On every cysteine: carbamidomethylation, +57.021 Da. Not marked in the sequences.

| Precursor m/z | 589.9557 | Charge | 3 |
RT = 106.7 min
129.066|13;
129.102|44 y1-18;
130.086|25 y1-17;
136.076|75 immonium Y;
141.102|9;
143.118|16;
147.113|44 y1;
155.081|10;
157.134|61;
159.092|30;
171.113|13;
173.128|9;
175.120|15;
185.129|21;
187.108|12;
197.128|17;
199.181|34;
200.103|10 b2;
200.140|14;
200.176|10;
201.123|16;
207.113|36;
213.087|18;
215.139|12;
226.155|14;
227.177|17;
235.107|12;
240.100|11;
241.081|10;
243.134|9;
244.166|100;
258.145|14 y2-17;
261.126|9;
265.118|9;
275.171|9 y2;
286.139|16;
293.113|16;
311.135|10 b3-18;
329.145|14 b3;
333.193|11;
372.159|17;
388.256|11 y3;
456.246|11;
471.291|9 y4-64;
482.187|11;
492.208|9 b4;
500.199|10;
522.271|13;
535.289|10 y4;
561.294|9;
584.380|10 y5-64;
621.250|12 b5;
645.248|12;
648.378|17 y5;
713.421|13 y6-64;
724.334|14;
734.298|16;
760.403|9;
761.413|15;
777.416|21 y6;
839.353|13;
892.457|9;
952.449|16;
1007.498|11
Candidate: QAEYEEQIEIM[Oxidation]LQK
Assignment confidence: secure
Not ruled out: none in contention
Chemical formula: C76H122N18O28S
Monoisotopic mass: 1766.8397 Da
Precursor error: +3.2 ppm
Cleavages seen: 10 of 13
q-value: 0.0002
Protein match: Paramyosin (unc-15, P10567)
Position in protein: 324-337

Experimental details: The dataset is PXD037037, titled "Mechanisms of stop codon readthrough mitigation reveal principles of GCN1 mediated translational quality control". Organisms in this study: Caenorhabditis elegans and Homo sapiens. Proteins were subjected to digestion with trypsin. The mass spectrometer used was Q Exactive HF, with HCD as the fragmentation method.